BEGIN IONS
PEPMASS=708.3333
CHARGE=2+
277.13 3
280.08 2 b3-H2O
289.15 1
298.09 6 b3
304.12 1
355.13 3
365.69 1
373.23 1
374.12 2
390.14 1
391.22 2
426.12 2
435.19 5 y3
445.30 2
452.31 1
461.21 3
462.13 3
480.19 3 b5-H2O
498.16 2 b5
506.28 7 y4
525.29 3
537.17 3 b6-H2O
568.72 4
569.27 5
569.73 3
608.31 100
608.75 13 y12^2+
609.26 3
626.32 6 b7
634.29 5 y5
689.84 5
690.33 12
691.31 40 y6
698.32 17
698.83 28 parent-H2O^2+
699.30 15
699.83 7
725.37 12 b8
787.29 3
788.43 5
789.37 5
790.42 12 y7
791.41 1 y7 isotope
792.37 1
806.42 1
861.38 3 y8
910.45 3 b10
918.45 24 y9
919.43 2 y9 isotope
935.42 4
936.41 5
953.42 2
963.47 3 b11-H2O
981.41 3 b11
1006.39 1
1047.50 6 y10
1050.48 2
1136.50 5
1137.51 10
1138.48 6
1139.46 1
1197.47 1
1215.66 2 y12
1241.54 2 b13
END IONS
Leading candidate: EAPAEGAVGQAMER - 99%
Mods: none
Theoretical neutral mass: 1414.6511 Da
Precursor error: +0.7 ppm
Intensity explained: 44%
Bonds covered: 11 of 13
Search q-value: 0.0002
Protein match: Peroxiredoxin (BAE27_14030, A0A1E7YJQ8)
Residues: 52-65
Protein's organism: Acidithiobacillus caldus
Order not shown by the fragments: E1-A2, M12-E13

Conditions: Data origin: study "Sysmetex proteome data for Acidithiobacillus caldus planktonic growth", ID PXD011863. Sample source (organism): Acidithiobacillus caldus. Conditions of this sample: material: planktonic cells. Digestion of the proteins employed trypsin. Which instrument? LTQ Orbitrap Elite. The fragment scans are low resolution (about ±0.5 m/z).